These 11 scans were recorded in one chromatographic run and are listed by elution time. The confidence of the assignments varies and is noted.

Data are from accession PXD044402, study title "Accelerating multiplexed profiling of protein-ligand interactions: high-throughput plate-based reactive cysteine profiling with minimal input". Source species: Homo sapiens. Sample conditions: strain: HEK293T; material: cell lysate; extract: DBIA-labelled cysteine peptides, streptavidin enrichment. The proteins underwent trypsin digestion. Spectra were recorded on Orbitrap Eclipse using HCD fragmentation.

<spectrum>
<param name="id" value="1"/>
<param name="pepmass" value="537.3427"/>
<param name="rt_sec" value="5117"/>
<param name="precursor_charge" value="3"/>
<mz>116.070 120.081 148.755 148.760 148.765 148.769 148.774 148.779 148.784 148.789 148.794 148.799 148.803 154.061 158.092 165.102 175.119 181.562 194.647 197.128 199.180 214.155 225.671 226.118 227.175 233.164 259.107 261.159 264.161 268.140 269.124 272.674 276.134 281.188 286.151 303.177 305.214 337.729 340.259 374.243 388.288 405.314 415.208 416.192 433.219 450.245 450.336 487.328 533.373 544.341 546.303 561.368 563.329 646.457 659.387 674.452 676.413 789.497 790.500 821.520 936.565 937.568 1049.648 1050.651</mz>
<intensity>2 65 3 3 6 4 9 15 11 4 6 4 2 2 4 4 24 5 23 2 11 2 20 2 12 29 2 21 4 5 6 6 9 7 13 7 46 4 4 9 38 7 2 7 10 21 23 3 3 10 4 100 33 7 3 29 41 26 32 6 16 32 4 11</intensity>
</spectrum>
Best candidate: K[+304.2071]QIFILLFQR (prob. 0.80); else [+304.2071]-KQIFILLFQR (prob. 0.20)
Organism: Homo sapiens
Measured neutral mass: 1609.006 Da
Fragment ions (top candidate): 120.08 = F immonium, 158.09 = y1-NH3, 175.12 = y1, 199.18 = IL-CO internal, 227.18 = IL internal, 233.16 = IF-CO internal, 261.16 = IF internal, 272.67 = b2-NH3++, 276.13 = FQ internal, 281.19 = b2++, 286.15 = y2-NH3, 303.18 = y2, 305.21 = cleaved tag, 337.73 = b3++, 340.26 = ILL internal, 374.24 = IFI internal, 405.31 = a1, 433.22 = y3-NH3, 450.25 = y3, 487.33 = IFIL internal, 533.37 = a2, 544.34 = b2-NH3, 546.30 = y4-NH3, 561.37 = b2, 563.33 = y4, 646.46 = a3, 659.39 = y5-NH3, 674.45 = b3, 676.41 = y5, 789.50 = y6, 821.52 = b4, 936.57 = y7, 1049.65 = y8

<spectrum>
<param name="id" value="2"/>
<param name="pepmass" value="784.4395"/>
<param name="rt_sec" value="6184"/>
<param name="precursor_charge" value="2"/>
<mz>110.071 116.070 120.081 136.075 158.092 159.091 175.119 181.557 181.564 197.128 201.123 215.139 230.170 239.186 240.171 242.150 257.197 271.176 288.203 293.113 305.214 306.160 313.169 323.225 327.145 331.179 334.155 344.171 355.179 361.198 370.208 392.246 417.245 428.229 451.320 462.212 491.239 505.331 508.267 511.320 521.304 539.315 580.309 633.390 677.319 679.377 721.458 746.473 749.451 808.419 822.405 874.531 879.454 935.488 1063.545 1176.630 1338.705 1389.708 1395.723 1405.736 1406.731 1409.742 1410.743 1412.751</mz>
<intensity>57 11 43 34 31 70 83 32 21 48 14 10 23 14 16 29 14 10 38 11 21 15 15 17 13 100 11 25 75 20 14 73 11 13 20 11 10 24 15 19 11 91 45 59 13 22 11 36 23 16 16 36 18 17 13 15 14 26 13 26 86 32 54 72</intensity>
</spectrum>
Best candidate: [+304.2071]-SIQIQWFWR (prob. 0.99)
Matched intensity: 37%
Organism: Homo sapiens
Measured neutral mass: 1566.864 Da
Fragment ions: 120.08 = F immonium, 158.09 = y1-NH3, 159.09 = W immonium, 175.12 = y1, 305.21 = cleaved tag, 344.17 = y2-NH3, 361.20 = y2, 370.21 = QIQ internal, 392.25 = b1, 428.23 = IQW internal, 462.21 = QWF internal, 491.24 = y3-NH3, 505.33 = b2, 508.27 = y3, 580.31 = y8-NH3++, 633.39 = b3, 677.32 = y4-NH3, 746.47 = b4, 822.41 = y5, 874.53 = b5, 935.49 = y6, 1063.55 = y7, 1176.63 = y8

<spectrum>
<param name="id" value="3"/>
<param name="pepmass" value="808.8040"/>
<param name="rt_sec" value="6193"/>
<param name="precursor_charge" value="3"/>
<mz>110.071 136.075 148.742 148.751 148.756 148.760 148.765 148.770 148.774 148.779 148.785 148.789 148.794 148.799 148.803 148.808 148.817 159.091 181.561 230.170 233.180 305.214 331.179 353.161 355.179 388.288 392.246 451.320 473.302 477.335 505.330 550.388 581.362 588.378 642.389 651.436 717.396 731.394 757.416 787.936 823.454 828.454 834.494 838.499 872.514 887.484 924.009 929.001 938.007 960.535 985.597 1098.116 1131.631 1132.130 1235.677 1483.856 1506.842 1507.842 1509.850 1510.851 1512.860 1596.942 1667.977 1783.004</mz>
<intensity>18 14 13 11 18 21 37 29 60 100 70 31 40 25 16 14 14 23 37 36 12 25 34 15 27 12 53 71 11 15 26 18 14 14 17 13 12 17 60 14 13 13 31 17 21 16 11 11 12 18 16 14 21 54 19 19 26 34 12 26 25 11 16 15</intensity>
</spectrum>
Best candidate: unassigned
Measured neutral mass: 2423.390 Da

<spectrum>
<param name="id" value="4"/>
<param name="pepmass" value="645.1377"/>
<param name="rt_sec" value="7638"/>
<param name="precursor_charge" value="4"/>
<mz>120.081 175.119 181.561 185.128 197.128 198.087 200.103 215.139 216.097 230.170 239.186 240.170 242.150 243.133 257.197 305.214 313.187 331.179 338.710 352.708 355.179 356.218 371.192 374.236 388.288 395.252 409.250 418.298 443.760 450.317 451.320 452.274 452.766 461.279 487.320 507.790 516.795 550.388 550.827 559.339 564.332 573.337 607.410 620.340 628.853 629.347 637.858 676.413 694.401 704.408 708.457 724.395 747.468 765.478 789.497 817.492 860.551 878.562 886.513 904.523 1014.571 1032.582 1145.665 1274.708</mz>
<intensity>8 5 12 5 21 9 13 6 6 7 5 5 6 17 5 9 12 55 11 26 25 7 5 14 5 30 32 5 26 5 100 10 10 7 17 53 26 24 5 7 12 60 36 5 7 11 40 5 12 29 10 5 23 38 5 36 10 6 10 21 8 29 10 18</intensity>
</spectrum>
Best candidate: [+304.2071]-LQVVQEGNPAPFIINTVK[+304.2071] selected as M+2 (prob. 0.35); else something else (prob. 0.65)
Measured neutral mass: 2576.522 Da (M+2 peak)
Fragment ions: 120.08 = F immonium, 305.21 = cleaved tag, 374.24 = y4-H2O++, 418.30 = b1, 451.32 = y1, 487.32 = y6-H2O++, 550.39 = y2, 747.47 = y4-H2O, 765.48 = y4, 860.55 = y5-H2O, 878.56 = y5

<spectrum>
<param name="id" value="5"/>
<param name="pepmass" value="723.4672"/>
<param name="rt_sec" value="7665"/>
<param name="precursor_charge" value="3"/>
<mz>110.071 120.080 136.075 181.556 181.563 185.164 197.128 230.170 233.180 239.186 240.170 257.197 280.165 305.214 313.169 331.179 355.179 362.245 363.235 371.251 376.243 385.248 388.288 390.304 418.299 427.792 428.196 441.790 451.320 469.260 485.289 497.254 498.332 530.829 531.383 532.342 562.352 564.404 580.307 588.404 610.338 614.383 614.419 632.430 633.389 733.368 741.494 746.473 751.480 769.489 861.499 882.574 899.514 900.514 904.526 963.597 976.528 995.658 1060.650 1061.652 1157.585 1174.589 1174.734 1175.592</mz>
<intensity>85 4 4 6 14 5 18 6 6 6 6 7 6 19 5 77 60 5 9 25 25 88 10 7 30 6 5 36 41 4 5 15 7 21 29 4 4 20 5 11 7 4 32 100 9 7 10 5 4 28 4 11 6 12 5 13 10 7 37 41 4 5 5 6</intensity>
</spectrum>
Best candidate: not identified
Measured neutral mass: 2167.380 Da

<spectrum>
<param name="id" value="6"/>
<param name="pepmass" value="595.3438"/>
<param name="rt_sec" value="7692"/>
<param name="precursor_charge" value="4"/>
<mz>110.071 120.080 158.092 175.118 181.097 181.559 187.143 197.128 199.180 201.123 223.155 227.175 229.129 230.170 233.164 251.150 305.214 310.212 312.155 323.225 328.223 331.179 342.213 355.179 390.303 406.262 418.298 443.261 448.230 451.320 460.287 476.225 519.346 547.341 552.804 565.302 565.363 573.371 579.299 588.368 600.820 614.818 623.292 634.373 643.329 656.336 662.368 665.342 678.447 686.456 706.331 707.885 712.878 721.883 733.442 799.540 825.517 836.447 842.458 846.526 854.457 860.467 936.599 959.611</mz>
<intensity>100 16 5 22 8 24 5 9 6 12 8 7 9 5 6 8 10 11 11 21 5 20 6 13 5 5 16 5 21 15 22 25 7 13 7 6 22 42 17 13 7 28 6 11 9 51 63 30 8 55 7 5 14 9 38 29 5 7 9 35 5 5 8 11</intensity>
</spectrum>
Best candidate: [+304.2071]-Q[-17.0265]NLHFTEATLHLLLTLAR (prob. 0.55); else [+304.2071]-QN[-17.0265]LHFTEATLHLLLTLAR (prob. 0.10); else something else (prob. 0.35)
Measured neutral mass: 2377.346 Da
Fragment ions (top candidate): 110.07 = H immonium, 120.08 = F immonium, 158.09 = y1-NH3, 175.12 = y1, 199.18 = LL-CO internal, 223.16 = LH-CO internal, 227.18 = LL internal, 229.13 = y2-NH3, 251.15 = LH internal, 305.21 = cleaved tag, 310.21 = LLT-H2O internal, 328.22 = LLT internal, 342.21 = y3-NH3, 443.26 = y4-NH3, 460.29 = y4, 573.37 = y5, 579.30 = b7++, 614.82 = b8++, 656.34 = b9-H2O++, 665.34 = b9++, 686.46 = y6, 712.88 = b10-H2O++, 721.88 = b10++, 799.54 = y7, 936.60 = y8

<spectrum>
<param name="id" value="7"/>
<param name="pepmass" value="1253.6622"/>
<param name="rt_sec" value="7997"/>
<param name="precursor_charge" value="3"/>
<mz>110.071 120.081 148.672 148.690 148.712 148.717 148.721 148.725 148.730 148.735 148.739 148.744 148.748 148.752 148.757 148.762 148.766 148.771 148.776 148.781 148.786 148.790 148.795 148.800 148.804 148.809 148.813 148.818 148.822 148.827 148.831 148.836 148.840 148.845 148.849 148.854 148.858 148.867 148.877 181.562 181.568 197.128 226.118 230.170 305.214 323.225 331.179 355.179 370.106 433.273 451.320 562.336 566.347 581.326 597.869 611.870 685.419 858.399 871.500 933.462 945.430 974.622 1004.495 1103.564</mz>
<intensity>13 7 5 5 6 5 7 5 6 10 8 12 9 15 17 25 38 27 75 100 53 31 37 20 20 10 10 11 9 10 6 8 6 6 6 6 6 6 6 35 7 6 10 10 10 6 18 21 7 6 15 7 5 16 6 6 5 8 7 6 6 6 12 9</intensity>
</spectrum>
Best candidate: [+304.2071]-QENQEAVGGFFSQIGELYVVHHLWAYK[+304.2071] selected as M+1 (prob. 0.85); else something else (prob. 0.15)
Matched intensity: 10%
Organism: Homo sapiens
Measured neutral mass: 3757.965 Da (M+1 peak)
Fragment ions: 110.07 = H immonium, 120.08 = F immonium, 305.21 = cleaved tag, 433.27 = b1, 451.32 = y1, 685.42 = y3, 871.50 = y4, 933.46 = b5, 1004.50 = b6, 1103.56 = b7

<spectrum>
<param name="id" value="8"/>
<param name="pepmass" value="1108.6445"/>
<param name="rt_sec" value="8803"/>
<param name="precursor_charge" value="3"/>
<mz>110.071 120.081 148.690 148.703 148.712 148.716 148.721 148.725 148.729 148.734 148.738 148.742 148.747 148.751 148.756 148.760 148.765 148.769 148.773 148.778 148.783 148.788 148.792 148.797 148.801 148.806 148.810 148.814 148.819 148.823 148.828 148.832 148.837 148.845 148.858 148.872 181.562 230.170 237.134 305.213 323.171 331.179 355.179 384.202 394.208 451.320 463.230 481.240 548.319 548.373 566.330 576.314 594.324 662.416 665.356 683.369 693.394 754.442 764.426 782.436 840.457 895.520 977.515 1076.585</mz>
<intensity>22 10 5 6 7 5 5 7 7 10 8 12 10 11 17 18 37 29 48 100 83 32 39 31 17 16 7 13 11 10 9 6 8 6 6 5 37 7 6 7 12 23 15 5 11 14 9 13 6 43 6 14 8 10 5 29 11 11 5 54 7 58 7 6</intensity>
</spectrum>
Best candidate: [+304.2071]-GYGTVIPPQASLVFHVLLIDVHNPK[+304.2071] selected as M+1 (prob. 0.90)
Matched intensity: 28%
Organism: Homo sapiens
Measured neutral mass: 3322.912 Da (M+1 peak)
Fragment ions: 110.07 = H immonium, 120.08 = F immonium, 305.21 = cleaved tag, 323.17 = PPQ internal, 384.20 = VFH internal, 394.21 = PPQA internal, 451.32 = y1, 481.24 = PPQAS internal, 548.37 = y2, 594.32 = PPQASL internal, 662.42 = y3, 665.36 = b4-H2O, 683.37 = b4, 754.44 = a5, 764.43 = b5-H2O, 782.44 = b5, 895.52 = b6

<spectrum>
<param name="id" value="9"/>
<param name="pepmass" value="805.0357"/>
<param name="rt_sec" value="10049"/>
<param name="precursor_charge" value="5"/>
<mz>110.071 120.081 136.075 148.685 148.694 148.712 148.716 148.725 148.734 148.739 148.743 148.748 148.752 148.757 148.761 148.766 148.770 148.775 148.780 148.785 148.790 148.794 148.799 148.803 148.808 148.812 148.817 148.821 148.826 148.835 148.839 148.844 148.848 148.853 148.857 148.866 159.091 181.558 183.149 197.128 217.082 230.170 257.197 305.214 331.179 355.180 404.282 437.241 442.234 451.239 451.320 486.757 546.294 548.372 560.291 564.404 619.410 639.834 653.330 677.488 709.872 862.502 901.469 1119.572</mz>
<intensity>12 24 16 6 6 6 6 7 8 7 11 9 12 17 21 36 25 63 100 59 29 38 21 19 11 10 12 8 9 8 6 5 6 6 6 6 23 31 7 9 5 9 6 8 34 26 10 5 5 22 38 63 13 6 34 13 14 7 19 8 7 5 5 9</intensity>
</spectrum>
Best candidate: [+304.2071]-VHGSSEAFWILVEDVDSEVILHHEYFLLK[+304.2071] selected as M+1 (prob. 0.90)
Matched intensity: 29%
Organism: Homo sapiens
Measured neutral mass: 4020.142 Da (M+1 peak)
Fragment ions: 110.07 = H immonium, 120.08 = F immonium, 136.08 = Y immonium, 159.09 = W immonium, 305.21 = cleaved tag, 404.28 = b1, 442.23 = b6-H2O++, 451.24 = b6++, 451.32 = y1, 486.76 = b7++, 560.29 = b8++, 564.40 = y2, 653.33 = b9++, 677.49 = y3, 709.87 = b10++, 901.47 = b6, 1119.57 = b8

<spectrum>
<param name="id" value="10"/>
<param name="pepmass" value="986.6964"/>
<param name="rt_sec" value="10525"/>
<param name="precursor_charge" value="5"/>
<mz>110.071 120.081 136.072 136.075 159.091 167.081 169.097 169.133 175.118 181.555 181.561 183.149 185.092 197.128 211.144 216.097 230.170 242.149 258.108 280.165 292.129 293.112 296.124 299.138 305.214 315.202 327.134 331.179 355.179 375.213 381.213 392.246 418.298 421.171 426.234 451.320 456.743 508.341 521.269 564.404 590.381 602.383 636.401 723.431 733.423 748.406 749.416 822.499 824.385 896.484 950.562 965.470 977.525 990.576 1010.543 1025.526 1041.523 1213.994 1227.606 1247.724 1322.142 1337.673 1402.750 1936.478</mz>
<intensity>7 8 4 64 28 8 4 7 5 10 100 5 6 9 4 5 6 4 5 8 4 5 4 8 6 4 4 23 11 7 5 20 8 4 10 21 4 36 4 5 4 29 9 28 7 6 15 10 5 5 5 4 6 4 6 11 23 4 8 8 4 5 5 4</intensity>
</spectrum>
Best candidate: [+304.2071]-SPLM[+15.9949]YEWYQEYYVGAAHGLAGIYYYLMQPSLQVSQGK[+304.2071] selected as M+1 (prob. 0.70); else [+304.2071]-SPLM[+15.9949]YEWYQEYYVGAAHGLAGIYYYLMQ[+0.9840]PSLQVSQGK[+304.2071] (prob. 0.20); else something else (prob. 0.10)
Organism: Homo sapiens
Measured neutral mass: 4928.446 Da (M+1 peak)
Fragment ions (top candidate): 110.07 = H immonium, 136.08 = Y immonium, 159.09 = W immonium, 167.08 = PS-H2O internal, 183.15 = PL-CO internal, 185.09 = PS internal, 211.14 = PL internal, 216.10 = SQ internal, 242.15 = LQ internal, 258.11 = QE internal, 292.13 = YQ internal, 293.11 = YE internal, 299.14 = YY-CO internal, 305.21 = cleaved tag, 327.13 = YY internal, 392.25 = b1, 421.17 = YQE internal, 426.23 = QPSL internal, 451.32 = y1, 508.34 = y2, 602.38 = b3, 636.40 = y3, 723.43 = y4, 749.42 = b4, 822.50 = y5, 950.56 = y6, 977.53 = b6-CH4SO, 1041.52 = b6, 1227.61 = b7, 1247.72 = y9

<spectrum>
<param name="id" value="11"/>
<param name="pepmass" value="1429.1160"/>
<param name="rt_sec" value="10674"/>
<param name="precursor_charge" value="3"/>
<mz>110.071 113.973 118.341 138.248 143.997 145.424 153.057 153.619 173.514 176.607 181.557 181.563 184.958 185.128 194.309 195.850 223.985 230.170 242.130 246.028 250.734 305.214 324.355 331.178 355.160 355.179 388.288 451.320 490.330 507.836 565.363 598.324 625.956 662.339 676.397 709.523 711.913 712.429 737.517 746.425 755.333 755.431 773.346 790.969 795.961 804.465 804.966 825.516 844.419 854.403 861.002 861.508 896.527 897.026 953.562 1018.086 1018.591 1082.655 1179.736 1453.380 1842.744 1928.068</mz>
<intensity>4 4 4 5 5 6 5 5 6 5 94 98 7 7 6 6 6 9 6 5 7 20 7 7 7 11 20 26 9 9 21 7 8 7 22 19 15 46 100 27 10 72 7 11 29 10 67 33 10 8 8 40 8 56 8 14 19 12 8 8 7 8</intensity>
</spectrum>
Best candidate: [+304.2071]-K[+304.2071]PPTFGDASVIALELLNSGYEFDEGSIIFNK[+304.2071] selected as M+1 (prob. 0.95)
Matched intensity: 59%
Organism: Homo sapiens
Measured neutral mass: 4284.326 Da (M+1 peak)
Fragment ions: 185.13 = IA internal, 305.21 = cleaved tag, 451.32 = y1, 507.84 = b4-H2O++, 565.36 = y2, 676.40 = b7++, 709.52 = a1, 711.91 = b8++, 712.43 = y3, 737.52 = b1, 746.43 = b9-H2O++, 755.43 = b9++, 795.96 = b10-H2O++, 804.97 = b10++, 825.52 = y4, 861.51 = b11++, 897.03 = b12++, 953.56 = b13++, 1018.09 = b14++, 1018.59 = b14++ isotope, 1082.66 = y7, 1179.74 = b5